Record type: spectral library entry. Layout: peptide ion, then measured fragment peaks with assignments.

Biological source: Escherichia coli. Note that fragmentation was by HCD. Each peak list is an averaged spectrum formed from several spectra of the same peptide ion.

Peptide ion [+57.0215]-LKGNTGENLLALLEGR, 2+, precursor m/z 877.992
ion 101.0712: 19
ion 102.0552: 12 "imm(E)"
ion 110.0715: 11
ion 119.0492: 4
ion 120.0809: 35
ion 129.0659: 5
ion 129.1023: 75
ion 130.0862: 7
ion 136.0757: 39
ion 141.1021: 19
ion 143.1178: 100 "a1"
ion 147.1131: 10
ion 157.0969: 21
ion 157.1335: 8
ion 169.0969: 4
ion 169.1336: 5
ion 173.1283: 6
ion 175.1189: 24 "y1"
ion 183.1126: 5
ion 187.1439: 5
ion 197.1281: 7
ion 199.1805: 6
ion 200.1025: 9
ion 201.0867: 5
ion 201.1232: 8
ion 204.1335: 5
ion 213.0865: 11
ion 214.1190: 5
ion 215.1382: 9
ion 229.1180: 7
ion 231.0956: 11
ion 232.1401: 20 "y2"
ion 241.0814: 11
ion 251.1027: 5
ion 254.1859: 21
ion 259.0901: 8
ion 263.1028: 5
ion 283.1439: 14
ion 286.1396: 21
ion 299.1717: 5
ion 299.2069: 29 "b2"
ion 300.1566: 4 "internal LEG"
ion 310.1143: 8
ion 311.1375: 5
ion 328.1150: 5
ion 342.1294: 8
ion 355.1712: 5
ion 356.2294: 6 "b3"
ion 361.1833: 13 "y3"
ion 370.1240: 7
ion 388.1360: 5
ion 412.1929: 8
ion 438.1738: 6
ion 470.2728: 6 "b4"
ion 471.1740: 5
ion 474.2687: 16 "y4"
ion 527.2191: 27
ion 587.3529: 11 "y5"
ion 599.3516: 58
ion 640.3006: 9
ion 658.3885: 24 "y6"
ion 714.3806: 8
ion 733.2634: 5
ion 771.4729: 14 "y7"
ion 784.4324: 9 "y15-NH3^2"
ion 792.9387: 43 "y15^2"
ion 798.4247: 6
ion 803.3684: 9
ion 813.4468: 8
ion 814.4554: 9
ion 815.4489: 5
ion 855.4742: 5
ion 868.9807: 6 "precursor-H2O^2"
ion 869.4777: 12 "precursor-NH3^2"
ion 880.3204: 6
ion 884.5593: 6 "y8"
ion 912.4256: 5
ion 918.3962: 15
ion 926.5244: 6
ion 927.5396: 9
ion 928.5380: 10
ion 998.6034: 14 "y9"
ion 1031.4792: 6
ion 1055.5720: 9
ion 1056.5776: 21
ion 1127.6357: 7 "y10"
ion 1169.6438: 5
ion 1170.6594: 5
ion 1184.6658: 25 "y11"
ion 1213.5969: 4
ion 1226.6887: 15
ion 1227.6881: 20
ion 1285.7081: 16 "y12"
ion 1298.7249: 8
ion 1315.6877: 12
ion 1354.7401: 8
ion 1355.7452: 17
ion 1399.7642: 11 "y13"
ion 1439.7435: 8 "y14-NH3"
ion 1456.7760: 79 "y14"
Probability correct: 0.98

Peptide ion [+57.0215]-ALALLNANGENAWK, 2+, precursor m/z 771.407
ion 120.0822: 6
ion 130.0876: 6 "y1-NH3"
ion 136.0765: 9
ion 143.1190: 5
ion 147.1146: 6 "y1"
ion 159.0352: 5
ion 159.0926: 5 "imm(W)"
ion 169.1350: 5
ion 170.5253: 4
ion 175.1205: 5
ion 195.5958: 5
ion 214.1208: 5
ion 214.1568: 100 "a2"
ion 227.1787: 7 "internal LL"
ion 242.1516: 66 "b2"
ion 302.7752: 6
ion 302.8094: 5
ion 313.1895: 93 "b3"
ion 327.2040: 6
ion 333.1952: 9 "y2"
ion 386.2154: 8 "y3-H2O"
ion 426.2746: 28 "b4"
ion 518.2745: 11 "y4"
ion 523.2963: 7
ion 704.3398: 9 "y6"
ion 818.3827: 15 "y7"
ion 889.4208: 14 "y8"
ion 986.4512: 7 "y9-NH3"
ion 1003.4812: 25 "y9"
ion 1004.4664: 8
ion 1116.5486: 18 "y10"
ion 1229.6284: 10 "y11"
ion 1300.6613: 12 "y12"
ion 1301.7029: 8
Probability correct: 0.99

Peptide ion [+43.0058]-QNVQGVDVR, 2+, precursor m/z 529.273
ion 101.0603: 7
ion 101.0712: 10 "imm(Q)"
ion 110.0716: 19
ion 111.0443: 22
ion 112.0871: 2 "imm(R-NH3)"
ion 115.0867: 2
ion 120.0809: 7
ion 127.0501: 2
ion 129.0546: 21
ion 129.0657: 6
ion 129.1023: 13
ion 130.0865: 6
ion 136.0757: 9
ion 144.0768: 18 "a1"
ion 147.0653: 6
ion 147.1129: 7
ion 152.0708: 2
ion 155.0449: 4
ion 156.0767: 6
ion 158.0924: 4 "y1-NH3"
ion 169.0970: 2
ion 172.0395: 2
ion 172.0716: 40 "b1"
ion 173.1285: 3
ion 175.1191: 20 "y1"
ion 181.0609: 2
ion 186.0871: 3 "internal QG"
ion 186.1232: 6 "internal NV-CO"
ion 198.0875: 4
ion 214.1191: 2 "internal NV"
ion 224.0659: 2
ion 225.0979: 3
ion 226.0822: 4
ion 228.1341: 2 "internal VQ"
ion 240.1335: 3
ion 241.0939: 4
ion 243.1090: 5
ion 252.0608: 4
ion 257.1609: 3 "y2-NH3"
ion 261.1554: 1
ion 269.0878: 31 "b2-NH3"
ion 270.0679: 4
ion 272.1250: 2 "internal GVD"
ion 274.1872: 100 "y2"
ion 274.2183: 1
ion 280.1291: 3
ion 284.1236: 2
ion 286.1142: 31 "b2"
ion 296.1352: 4
ion 306.1084: 6
ion 311.2578: 9
ion 312.1774: 2
ion 323.1349: 22
ion 325.1510: 2
ion 328.1796: 2 "y6-H2O^2"
ion 340.1613: 8
ion 342.1773: 3 "internal NVQ"
ion 349.2084: 2
ion 354.1775: 1
ion 357.1873: 5 "a3"
ion 368.1564: 8 "b3-NH3"
ion 371.1963: 1 "internal GVDV"
ion 372.1872: 3 "y3-NH3"
ion 383.1562: 3
ion 385.1827: 6 "b3"
ion 389.2140: 12 "y3"
ion 400.1834: 2 "internal QGVD"
ion 449.7276: 3
ion 479.1856: 2
ion 481.2420: 1
ion 488.2824: 2 "y4"
ion 498.7640: 2
ion 499.2567: 2
ion 520.2568: 2
ion 535.2267: 2
ion 545.3041: 43 "y5"
ion 553.2371: 2 "b5-NH3"
ion 563.2197: 3
ion 655.3503: 9 "y6-H2O"
ion 656.3374: 24 "y6-NH3"
ion 673.3621: 42 "y6"
ion 676.3064: 2
ion 683.3478: 6
ion 761.3895: 2
ion 772.4317: 15 "y7"
ion 782.4143: 2
ion 789.3845: 1
ion 858.4486: 1
ion 869.4457: 5 "y8-NH3"
ion 886.4730: 31 "y8"
ion 897.4391: 2
Probability correct: 0.99